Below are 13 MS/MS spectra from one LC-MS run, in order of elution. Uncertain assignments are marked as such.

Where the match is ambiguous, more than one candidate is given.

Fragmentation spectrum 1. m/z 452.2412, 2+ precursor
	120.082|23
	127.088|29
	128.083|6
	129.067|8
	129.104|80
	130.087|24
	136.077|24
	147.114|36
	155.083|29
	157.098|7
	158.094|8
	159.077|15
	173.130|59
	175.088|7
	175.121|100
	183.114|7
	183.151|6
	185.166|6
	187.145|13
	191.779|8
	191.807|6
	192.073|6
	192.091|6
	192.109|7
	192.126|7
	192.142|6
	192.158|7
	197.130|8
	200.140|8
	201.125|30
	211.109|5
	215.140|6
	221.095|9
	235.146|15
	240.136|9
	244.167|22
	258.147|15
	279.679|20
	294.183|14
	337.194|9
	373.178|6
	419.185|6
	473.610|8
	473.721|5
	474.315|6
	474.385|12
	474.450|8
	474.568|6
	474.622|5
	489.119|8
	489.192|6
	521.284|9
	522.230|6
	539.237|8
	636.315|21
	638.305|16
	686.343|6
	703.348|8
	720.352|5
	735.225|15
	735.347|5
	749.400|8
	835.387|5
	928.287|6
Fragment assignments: 127.088 a2 | 155.083 b2 | 158.094 y1-NH3 | 175.121 y1 | 521.284 y3 | 636.315 y4 | 749.400 y5
Match: GPLDKW(+31.99)R (fairly high)
Chemical formula: C40H62N12O12; Cleavages seen: 4 of 6; Stretches of unproven order: G1-P2, K5-W6

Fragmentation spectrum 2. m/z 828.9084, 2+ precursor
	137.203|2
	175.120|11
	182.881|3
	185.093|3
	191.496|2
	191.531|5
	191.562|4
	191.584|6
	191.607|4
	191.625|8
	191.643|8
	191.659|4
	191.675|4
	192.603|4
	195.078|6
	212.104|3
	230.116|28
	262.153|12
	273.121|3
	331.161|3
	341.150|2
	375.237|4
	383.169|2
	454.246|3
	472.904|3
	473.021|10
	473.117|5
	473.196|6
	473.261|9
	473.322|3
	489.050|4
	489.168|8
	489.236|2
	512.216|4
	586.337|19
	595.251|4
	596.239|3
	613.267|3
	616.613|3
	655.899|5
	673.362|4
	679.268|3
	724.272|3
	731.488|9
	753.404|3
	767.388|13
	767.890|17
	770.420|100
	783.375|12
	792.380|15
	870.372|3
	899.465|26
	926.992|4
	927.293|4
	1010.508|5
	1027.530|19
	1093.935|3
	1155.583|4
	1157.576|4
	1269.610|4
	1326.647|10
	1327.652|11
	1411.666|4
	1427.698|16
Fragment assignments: 175.120 y1 | 185.093 PS internal | 212.104 b2-H2O | 230.116 b2 | 262.153 y2 | 273.121 TGN internal | 331.161 b3 | 375.237 y3 | 586.337 y5 | 613.267 b6-NH3 | 673.362 y6 | 770.420 y7 | 870.372 b8-NH3 | 899.465 y8 | 1027.530 y9 | 1155.583 y10 | 1326.647 y12 | 1327.652 y12 iso1 | 1427.698 y13
Match: TQTGNQQEPSPNLSR (high)
Chemical formula: C66H109N23O27; Cleavages seen: 11 of 14; Organism: Homo sapiens; Stretches of unproven order: T1-Q2, G4-N5, P11-N12

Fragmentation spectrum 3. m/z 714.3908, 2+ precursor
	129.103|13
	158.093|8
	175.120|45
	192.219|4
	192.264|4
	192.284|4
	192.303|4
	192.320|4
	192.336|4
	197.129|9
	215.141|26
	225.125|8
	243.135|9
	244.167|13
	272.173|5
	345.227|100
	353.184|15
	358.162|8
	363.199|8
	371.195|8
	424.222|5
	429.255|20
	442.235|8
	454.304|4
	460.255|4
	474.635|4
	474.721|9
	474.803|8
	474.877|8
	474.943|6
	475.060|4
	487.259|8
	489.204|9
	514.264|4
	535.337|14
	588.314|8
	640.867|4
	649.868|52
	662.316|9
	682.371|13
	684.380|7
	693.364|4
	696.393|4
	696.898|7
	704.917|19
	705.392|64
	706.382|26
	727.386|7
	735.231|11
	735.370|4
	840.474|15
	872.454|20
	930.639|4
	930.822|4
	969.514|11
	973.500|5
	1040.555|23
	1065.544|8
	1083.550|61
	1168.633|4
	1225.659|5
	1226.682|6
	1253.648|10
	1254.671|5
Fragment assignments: 158.093 y1-NH3 | 175.120 y1 | 215.141 a2 | 225.125 b2-H2O | 243.135 b2 | 345.227 y3 | 353.184 b3-H2O | 371.195 b3 | 424.222 b4-H2O | 429.255 y7^2 | 442.235 b4 | 460.255 y4 | 588.314 y5 | 640.867 y11-H2O^2 | 649.868 y11^2 | 727.386 y6-NH3 | 969.514 y8-NH3 | 1040.555 y9-NH3 | 1065.544 b9-H2O | 1083.550 b9 | 1225.659 a11 | 1253.648 b11
Match: ELQAELRQN(+0.98)GLR (high)
Chemical formula: C59H102N20O21; Cleavages seen: 9 of 11; Organism: Homo sapiens; Stretches of unproven order: L6-R7, G10-L11

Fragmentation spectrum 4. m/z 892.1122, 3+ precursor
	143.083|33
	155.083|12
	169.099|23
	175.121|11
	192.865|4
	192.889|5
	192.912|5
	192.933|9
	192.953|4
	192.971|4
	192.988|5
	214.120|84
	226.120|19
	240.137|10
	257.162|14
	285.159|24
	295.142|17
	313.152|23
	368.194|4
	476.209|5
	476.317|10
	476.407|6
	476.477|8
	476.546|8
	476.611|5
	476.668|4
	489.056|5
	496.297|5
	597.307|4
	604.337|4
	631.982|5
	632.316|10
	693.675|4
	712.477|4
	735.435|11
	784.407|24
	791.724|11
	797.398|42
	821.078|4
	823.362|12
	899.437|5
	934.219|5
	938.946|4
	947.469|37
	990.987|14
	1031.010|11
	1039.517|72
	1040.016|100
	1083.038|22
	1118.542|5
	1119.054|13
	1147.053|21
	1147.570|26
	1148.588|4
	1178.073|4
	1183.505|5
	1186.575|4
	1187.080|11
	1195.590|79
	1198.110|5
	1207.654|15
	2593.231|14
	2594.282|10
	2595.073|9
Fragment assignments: 143.083 b2 | 155.083 PG internal | 169.099 AP internal | 175.121 y1 | 214.120 b3 | 226.120 APG internal | 240.137 AAP internal | 257.162 a4 | 285.159 b4 | 313.152 PGAS internal | 496.297 y10^2 | 597.307 b8 | 604.337 y12^2 | 784.407 y15^2 | 821.078 y26^3 | 938.946 y19-NH3^2 | 947.469 y19^2 | 990.987 y20^2 | 1031.010 y21-NH3^2 | 1039.517 y21^2 | 1040.016 y21^2 iso1 | 1083.038 y22^2 | 1118.542 y23^2 | 1147.053 y24^2 | 1186.575 y25-H2O^2 | 1187.080 y25-NH3^2 | 1195.590 y25^2 | 1207.654 y12
Match: AAAAPGASPSPGGDAAW(+31.99)SEAGPGPRPLAR (low)

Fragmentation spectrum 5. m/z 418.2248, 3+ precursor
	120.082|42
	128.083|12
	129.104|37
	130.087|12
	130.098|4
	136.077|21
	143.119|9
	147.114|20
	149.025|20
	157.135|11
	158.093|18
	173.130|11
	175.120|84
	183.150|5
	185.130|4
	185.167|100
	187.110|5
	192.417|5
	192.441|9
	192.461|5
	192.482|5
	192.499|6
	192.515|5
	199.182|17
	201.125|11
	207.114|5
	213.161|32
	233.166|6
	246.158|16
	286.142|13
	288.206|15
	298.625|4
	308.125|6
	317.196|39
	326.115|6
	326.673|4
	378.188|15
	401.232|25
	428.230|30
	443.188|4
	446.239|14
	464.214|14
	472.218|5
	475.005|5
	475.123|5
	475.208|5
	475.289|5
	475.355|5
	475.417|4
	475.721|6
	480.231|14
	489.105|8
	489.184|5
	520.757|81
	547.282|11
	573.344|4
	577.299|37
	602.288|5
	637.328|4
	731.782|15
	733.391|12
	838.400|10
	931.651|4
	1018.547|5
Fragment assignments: 158.093 y1-NH3 | 175.120 y1 | 185.167 a2 | 187.110 VS internal | 213.161 b2 | 246.158 y2 | 308.125 LGD(+21.98) internal | 317.196 y3 | 428.230 y4-H2O | 446.239 y4 | 464.214 y9^2 | 520.757 y10^2 | 547.282 y5 | 577.299 y11^2 | 733.391 y7
Match: VLLGDVSTEAAR + a sodium ion in place of a proton (+21.982 Da) (site open) (fairly high)
Organism: Homo sapiens

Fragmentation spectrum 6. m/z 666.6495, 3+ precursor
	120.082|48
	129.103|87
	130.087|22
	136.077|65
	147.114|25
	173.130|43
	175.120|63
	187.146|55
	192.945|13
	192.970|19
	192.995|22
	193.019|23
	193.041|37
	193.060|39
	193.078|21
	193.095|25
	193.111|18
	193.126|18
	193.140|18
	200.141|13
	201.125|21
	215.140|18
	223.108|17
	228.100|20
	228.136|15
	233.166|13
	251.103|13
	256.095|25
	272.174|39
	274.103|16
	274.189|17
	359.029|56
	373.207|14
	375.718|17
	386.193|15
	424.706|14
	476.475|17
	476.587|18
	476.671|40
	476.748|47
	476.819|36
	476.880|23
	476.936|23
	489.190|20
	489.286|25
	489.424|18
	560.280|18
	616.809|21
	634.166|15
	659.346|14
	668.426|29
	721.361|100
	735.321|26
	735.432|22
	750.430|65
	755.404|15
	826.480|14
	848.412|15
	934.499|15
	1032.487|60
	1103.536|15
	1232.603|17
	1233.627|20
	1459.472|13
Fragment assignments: 129.103 y1-H2O | 130.087 y1-NH3 | 136.077 imm(Y) | 147.114 y1 | 256.095 b3-H2O | 274.103 b3 | 616.809 y11^2 | 721.361 y6 | 1032.487 y9 | 1232.603 y11
Match: DGTESYLTVSSHPNSLM(+31.99)K (very low)

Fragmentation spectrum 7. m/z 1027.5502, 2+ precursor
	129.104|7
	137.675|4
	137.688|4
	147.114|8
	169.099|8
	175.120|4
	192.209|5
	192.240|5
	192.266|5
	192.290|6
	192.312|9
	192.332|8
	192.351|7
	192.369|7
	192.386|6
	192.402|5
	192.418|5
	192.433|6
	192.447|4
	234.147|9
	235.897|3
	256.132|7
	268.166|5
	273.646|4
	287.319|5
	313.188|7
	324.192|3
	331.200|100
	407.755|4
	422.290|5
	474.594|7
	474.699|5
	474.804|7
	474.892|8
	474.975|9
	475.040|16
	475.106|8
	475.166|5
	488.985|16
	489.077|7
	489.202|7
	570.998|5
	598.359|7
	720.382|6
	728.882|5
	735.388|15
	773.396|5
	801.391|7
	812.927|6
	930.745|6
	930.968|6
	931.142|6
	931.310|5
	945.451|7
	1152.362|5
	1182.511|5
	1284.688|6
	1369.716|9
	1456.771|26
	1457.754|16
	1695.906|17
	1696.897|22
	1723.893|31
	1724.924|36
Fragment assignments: 129.104 y1-H2O | 147.114 y1 | 234.147 y2 | 256.132 SPA internal | 268.166 PAV internal | 313.188 y3-H2O | 331.200 y3 | 598.359 y6 | 728.882 b15^2 | 773.396 b8 | 812.927 b17^2 | 945.451 b10 | 1369.716 b14
Match: SRGGTSQVGS(+27.99)PTLLSPAVPSK (very low); alternatively SRGGTS(+27.99)QVGSPTLLSPAVPSK (very low); alternatively S(+27.99)RGGTSQVGSPTLLSPAVPSK (very low); alternatively (+27.99)-SRGGTSQVGSPTLLSPAVPSK (very low)

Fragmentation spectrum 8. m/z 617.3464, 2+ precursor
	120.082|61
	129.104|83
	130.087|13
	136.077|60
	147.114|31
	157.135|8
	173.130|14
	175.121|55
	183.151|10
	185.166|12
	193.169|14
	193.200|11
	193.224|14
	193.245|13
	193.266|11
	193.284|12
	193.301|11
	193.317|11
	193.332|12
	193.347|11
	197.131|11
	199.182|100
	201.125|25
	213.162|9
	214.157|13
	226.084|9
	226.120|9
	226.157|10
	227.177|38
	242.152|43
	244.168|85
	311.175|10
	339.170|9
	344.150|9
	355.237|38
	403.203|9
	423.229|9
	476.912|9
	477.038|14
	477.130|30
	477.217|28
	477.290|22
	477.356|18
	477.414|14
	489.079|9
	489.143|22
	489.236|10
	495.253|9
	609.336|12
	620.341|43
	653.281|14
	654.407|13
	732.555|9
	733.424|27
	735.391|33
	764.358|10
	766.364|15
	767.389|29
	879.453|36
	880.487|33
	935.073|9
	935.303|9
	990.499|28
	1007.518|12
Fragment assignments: none
Match: none found

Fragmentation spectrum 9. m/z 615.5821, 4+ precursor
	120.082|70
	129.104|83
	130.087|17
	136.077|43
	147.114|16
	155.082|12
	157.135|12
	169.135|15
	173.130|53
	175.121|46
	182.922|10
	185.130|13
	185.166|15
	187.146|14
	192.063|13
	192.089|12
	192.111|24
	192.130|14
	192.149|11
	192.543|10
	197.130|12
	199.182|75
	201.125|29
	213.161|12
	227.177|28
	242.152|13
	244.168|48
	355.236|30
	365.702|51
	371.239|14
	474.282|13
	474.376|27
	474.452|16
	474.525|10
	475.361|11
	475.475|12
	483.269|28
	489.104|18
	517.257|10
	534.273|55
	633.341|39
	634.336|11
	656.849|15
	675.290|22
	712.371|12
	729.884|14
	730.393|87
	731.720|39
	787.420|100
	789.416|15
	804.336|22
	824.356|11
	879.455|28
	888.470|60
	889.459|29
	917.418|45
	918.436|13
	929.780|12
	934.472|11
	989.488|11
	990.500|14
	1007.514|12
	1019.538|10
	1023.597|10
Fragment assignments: 175.121 y1 | 365.702 y6^2 | 371.239 y3 | 534.273 y4 | 633.341 y5 | 656.849 b13-H2O^2 | 675.290 b7 | 729.884 b14^2 | 730.393 y6 | 787.420 y7 | 804.336 b8 | 888.470 y8 | 917.418 b9
Match: KGDSSAEELKLATQLTGPVM(+31.99)PVR (fairly high)
Chemical formula: C104H179N29O37S; Cleavages seen: 11 of 22; Organism: Homo sapiens; Stretches of unproven order: K1-E7, K10-Q14, P21-V22

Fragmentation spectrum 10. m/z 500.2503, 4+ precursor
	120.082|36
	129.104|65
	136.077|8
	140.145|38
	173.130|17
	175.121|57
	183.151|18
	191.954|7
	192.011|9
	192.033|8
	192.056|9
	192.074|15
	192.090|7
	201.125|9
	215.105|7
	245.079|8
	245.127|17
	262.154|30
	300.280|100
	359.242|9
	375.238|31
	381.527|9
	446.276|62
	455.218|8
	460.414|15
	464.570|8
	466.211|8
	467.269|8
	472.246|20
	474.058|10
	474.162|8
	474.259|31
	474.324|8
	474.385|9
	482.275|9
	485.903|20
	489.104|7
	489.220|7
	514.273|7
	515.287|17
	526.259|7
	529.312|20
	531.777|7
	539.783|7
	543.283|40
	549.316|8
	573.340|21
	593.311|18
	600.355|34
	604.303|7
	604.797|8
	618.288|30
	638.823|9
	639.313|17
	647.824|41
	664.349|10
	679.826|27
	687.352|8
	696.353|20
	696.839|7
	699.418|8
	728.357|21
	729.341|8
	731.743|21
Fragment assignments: 175.121 y1 | 245.127 y2-NH3 | 262.154 y2 | 375.238 y3 | 446.276 y4 | 455.218 b4-NH3 | 472.246 b4 | 515.287 a5 | 526.259 b5-NH3 | 529.312 y5-CH4SO | 543.283 b5 | 593.311 y5 | 600.355 y6-CH4SO | 618.288 b11^2 | 664.349 y6 | 679.826 y12^2 | 696.353 y13-CH4SO^2 | 699.418 y7-CH4SO | 728.357 y13^2
Match: KVDEAPSEDLLVAM(+15.99)ALSR, carrying a potassium ion in place of a proton (+37.956 Da) at an undetermined site (fairly high)
Organism: Homo sapiens

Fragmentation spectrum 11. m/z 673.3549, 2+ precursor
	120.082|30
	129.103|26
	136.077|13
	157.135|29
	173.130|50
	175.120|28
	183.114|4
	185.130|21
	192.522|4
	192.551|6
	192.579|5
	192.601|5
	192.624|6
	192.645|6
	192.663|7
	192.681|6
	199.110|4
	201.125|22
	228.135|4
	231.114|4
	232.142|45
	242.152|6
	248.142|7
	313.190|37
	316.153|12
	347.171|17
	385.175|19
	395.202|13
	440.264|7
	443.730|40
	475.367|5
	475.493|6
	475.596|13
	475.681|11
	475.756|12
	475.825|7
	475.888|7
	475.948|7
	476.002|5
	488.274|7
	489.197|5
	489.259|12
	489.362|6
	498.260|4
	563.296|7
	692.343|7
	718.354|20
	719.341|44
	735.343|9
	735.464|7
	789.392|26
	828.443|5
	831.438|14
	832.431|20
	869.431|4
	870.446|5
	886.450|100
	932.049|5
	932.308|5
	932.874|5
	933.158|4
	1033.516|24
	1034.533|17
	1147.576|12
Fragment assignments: 120.082 imm(F) | 157.135 a2 | 175.120 y1 | 185.130 b2 | 313.190 b3 | 395.202 y6^2 | 443.730 y7^2 | 563.296 y4 | 692.343 y5 | 789.392 y6 | 869.431 y7-NH3 | 886.450 y7 | 1033.516 y8
Match: ALQFPPEGW(+31.99)LR (fairly high)
Chemical formula: C63H92N16O17; Cleavages seen: 7 of 10; Organism: Homo sapiens; Stretches of unproven order: A1-L2, G8-L10

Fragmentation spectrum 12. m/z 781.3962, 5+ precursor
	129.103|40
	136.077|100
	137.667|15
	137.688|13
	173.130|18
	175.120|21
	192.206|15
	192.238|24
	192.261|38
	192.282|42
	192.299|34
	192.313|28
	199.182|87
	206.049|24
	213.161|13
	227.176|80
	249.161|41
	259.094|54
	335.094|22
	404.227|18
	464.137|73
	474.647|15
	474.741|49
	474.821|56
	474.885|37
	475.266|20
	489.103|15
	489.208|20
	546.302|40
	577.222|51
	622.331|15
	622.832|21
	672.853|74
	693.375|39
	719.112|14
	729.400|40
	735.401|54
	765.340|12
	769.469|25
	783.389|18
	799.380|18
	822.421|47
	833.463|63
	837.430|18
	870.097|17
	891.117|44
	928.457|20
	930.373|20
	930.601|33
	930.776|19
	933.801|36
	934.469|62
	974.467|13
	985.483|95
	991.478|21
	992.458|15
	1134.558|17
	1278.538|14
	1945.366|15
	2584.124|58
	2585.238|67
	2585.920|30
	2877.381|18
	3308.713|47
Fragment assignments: 129.103 y1-H2O | 136.077 imm(Y) | 199.182 a2 | 227.176 b2 | 622.331 y11^2 | 622.832 y11^2 iso1 | 672.853 y12^2 | 729.400 y13^2 | 833.463 y7 | 891.117 y23^3 | 933.801 y24^3 | 974.467 b17-H2O^2 | 991.478 b9
Match: LILYNDGDSLQYIERDGTESYLTVSSHPNSLM(+15.99)KK (very low)

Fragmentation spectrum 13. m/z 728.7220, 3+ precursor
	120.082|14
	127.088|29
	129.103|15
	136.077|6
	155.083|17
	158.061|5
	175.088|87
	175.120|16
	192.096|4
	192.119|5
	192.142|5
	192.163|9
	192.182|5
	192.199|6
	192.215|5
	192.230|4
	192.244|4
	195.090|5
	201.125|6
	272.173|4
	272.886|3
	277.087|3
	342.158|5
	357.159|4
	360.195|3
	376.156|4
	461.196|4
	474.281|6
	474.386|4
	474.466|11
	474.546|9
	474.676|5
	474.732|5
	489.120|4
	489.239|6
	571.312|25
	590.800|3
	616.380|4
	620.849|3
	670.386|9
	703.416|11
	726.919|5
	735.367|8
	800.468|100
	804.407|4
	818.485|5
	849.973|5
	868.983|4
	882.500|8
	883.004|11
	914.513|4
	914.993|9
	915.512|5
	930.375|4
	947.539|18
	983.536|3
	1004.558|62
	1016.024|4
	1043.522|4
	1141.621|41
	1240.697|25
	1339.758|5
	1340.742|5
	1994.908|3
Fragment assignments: 120.082 imm(F) | 127.088 a2 | 155.083 b2 | 175.120 y1 | 195.090 HG internal | 277.087 EM(+15.99) internal | 342.158 HGF internal | 357.159 b3 | 360.195 M(+15.99)VL internal | 376.156 EM(+15.99)V internal | 489.239 EM(+15.99)VL internal | 571.312 y11^2 | 590.800 b10^2 | 616.380 y6 | 620.849 y12^2 | 670.386 y13^2 | 703.416 y7 | 726.919 y14^2 | 800.468 y8 | 849.973 y16^2 | 947.539 y9 | 1004.558 y10 | 1043.522 b9 | 1141.621 y11 | 1240.697 y12 | 1339.758 y13
Match: GPW(+15.99)EM(+15.99)VLVVHGFPSSVAALR (medium)

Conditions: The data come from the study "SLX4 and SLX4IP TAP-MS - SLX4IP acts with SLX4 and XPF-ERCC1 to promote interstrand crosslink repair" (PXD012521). The sample was taken from Homo sapiens. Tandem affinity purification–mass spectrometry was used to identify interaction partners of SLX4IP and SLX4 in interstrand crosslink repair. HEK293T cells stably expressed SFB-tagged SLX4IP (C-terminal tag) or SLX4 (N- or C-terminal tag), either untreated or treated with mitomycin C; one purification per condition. Conditions of this sample: strain: HEK293T; material: cells; treatment: mitomycin C; dose: 100 ng/ml; time: 24 h; extract: tandem affinity purification (streptavidin and S-protein beads). The digesting enzyme was trypsin. Spectra were acquired by HCD fragmentation; the instrument was Q Exactive.